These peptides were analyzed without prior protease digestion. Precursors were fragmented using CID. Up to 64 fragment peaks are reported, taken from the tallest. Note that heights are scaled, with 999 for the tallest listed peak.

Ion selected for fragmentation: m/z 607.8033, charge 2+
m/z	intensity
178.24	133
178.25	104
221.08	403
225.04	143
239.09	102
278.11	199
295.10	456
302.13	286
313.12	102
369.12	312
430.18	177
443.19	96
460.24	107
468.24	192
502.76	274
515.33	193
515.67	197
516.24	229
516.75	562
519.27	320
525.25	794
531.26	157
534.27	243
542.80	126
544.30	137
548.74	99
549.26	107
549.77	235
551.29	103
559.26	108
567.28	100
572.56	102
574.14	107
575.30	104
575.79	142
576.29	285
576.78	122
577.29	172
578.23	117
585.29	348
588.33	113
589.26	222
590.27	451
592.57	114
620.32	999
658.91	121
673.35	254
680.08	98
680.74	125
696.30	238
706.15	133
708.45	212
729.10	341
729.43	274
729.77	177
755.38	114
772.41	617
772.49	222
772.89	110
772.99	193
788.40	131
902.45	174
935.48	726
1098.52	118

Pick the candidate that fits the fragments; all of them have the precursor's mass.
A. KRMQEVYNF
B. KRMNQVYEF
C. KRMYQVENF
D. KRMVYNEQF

It's A: KRMQEVYNF. Matches (b and y ions) = 6 for A, 0 for B, 2 for C and 0 for D.

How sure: 99%
Peak identities: 443.19 [y3]; 468.24 [b7²⁺]; 516.75 [b8-NH3²⁺]; 544.30 [b4]; 673.35 [b5]; 755.38 [b6-NH3]; 772.41 [b6]; 935.48 [b7]